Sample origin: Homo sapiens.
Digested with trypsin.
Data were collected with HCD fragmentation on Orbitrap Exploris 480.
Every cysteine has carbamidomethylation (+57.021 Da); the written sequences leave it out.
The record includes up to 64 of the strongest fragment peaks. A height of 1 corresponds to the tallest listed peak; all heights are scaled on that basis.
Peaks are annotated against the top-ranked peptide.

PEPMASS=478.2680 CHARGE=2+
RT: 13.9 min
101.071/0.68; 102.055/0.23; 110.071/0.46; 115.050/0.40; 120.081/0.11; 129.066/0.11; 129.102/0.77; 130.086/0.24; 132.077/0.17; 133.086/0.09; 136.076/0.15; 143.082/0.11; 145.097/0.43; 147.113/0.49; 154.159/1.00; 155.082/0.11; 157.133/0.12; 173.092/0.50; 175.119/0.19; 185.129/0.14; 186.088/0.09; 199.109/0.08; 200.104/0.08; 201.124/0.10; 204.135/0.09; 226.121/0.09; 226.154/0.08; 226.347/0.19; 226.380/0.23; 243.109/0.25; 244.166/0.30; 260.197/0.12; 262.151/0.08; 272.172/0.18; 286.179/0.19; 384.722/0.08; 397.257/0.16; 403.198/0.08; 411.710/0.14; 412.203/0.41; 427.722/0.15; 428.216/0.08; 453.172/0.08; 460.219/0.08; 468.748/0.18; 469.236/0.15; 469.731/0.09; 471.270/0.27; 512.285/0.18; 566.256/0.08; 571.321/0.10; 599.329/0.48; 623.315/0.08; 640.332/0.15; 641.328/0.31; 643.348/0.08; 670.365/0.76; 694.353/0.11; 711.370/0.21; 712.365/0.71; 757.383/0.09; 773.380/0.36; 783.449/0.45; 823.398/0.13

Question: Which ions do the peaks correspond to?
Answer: y6 670.365, immonium Q 101.071, b2 173.092, y5 599.329, y7 783.449, a2 145.097, y4 471.270, b3 286.179, y1 175.119, y2 272.172, b2-H2O 155.082

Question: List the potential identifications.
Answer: {"TALAQAQPR": 0.99}

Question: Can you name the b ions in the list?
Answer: b2 and b3.